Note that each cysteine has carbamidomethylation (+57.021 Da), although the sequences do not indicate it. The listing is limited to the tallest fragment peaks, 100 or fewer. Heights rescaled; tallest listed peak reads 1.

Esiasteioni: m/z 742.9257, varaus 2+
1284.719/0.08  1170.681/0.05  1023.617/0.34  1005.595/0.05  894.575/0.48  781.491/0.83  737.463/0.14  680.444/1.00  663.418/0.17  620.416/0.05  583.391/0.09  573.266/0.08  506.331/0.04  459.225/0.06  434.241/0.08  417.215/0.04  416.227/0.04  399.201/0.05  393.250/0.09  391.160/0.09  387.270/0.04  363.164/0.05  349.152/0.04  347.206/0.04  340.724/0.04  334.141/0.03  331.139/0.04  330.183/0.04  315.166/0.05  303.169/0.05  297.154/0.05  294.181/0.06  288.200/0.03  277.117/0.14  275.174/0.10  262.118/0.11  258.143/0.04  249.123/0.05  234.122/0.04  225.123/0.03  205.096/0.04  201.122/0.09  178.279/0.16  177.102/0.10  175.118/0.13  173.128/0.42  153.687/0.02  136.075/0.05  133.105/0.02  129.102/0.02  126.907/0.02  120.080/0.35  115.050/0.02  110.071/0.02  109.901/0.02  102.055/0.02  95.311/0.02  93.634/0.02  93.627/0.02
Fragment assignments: 102.055: immonium E, 115.050: int GG, 120.080: immonium F, 173.128: a2, 175.118: y1, 177.102: int GF-CO, 201.122: b2, 205.096: int GF, 249.123: int FE-CO, 258.143: b3, 262.118: int GGF, 277.117: int FE, 288.200: y2, 294.181: int PPV, 297.154: b4-H2O, 315.166: b4, 334.141: int GFE, 387.270: y3, 391.160: int GGFE, 393.250: int PPVV, 506.331: int PPVVL, 573.266: b6-H2O, 583.391: y5, 663.418: y6-NH3, 680.444: y6, 781.491: y7, 894.575: y8, 1005.595: y9-H2O, 1023.617: y9, 1170.681: y10, 1284.719: y12
Ranking:
1) SLGGFEITPPVVLR 0.99
Calculated monoisotopic mass: 1483.8399 Da | Precursor mass error: -2.0 ppm | Intensity explained: 80% | Bonds covered: 11 of 13 | Protein: Nucleophosmin (NPM1, P06748) | Protein's organism: Homo sapiens | Neutral mass: 1483.837 Da | Peptide ends: one end was not made by the enzyme | Stretches of unproven order: S1-L2, P10-V11

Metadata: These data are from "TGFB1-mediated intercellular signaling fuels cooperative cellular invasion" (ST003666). The sample originates from Homo sapiens. Experimental condition: material: conditioned medium; strain: follower subpopulation. Protease: trypsin. Fragment spectra were generated by HCD and measured on Thermo Orbitrap Fusion Lumos Tribrid.